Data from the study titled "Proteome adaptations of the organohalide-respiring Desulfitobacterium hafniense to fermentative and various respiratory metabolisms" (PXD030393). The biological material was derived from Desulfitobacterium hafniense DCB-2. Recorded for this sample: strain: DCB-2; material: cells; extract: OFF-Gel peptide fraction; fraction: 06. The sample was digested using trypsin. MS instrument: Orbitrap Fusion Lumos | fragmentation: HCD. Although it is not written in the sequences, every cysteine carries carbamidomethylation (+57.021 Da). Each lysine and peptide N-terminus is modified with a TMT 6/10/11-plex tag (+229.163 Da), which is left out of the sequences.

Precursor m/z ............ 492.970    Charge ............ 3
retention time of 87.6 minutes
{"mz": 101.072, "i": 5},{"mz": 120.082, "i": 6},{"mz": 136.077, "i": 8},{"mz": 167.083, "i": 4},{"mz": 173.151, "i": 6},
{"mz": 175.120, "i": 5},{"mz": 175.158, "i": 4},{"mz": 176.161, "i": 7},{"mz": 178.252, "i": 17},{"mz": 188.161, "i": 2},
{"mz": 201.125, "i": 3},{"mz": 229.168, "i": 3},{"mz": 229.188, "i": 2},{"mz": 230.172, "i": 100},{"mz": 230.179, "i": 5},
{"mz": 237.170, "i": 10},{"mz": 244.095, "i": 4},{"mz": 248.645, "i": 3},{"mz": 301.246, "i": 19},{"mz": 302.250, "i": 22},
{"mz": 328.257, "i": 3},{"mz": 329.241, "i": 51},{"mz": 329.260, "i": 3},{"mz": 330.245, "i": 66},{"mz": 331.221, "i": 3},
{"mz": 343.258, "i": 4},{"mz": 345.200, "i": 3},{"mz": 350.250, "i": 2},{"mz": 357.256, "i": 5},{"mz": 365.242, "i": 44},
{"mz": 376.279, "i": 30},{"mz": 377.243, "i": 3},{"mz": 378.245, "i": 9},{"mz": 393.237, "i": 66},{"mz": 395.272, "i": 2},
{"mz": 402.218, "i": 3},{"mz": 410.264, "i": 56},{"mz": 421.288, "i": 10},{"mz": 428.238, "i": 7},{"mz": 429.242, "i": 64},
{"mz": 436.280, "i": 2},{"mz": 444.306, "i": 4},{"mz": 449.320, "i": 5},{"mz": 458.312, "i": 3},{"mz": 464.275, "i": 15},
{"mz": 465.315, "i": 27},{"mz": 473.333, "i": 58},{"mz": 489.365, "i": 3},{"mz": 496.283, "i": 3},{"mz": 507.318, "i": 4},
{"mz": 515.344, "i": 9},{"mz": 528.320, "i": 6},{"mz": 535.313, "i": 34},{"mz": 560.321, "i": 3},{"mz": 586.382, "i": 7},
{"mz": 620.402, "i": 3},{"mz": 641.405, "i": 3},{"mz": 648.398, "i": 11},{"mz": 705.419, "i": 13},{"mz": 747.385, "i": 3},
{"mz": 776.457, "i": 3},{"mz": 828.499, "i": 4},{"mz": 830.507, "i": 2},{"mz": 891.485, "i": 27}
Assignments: {"376.279": "y1 +K", "473.333": "y2 +P", "237.170": "y2++", "507.318": "y8++", "393.237": "b1 +Y", "464.275": "b2 +A", "535.313": "b3 +A", "648.398": "b4 +I", "705.419": "b5 +G", "776.457": "b6 +A", "891.485": "b7 +D", "365.242": "a1", "436.280": "a2", "620.402": "a4", "244.095": "int(GAD)", "136.077": "Y immonium", "230.172": "cleaved tag"}
Sequence: YAAIGADLPK
Probability correct: 0.99
Could also be: none in contention
Calculated mass: 1475.8754 Da | Explained intensity: 47% | Bond coverage: 9 of 9 | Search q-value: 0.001 | Source protein: ATP-dependent zinc metalloprotease FtsH (ftsH, B8G231) | Protein's organism: Desulfitobacterium hafniense | Order not fixed by the main ion series: none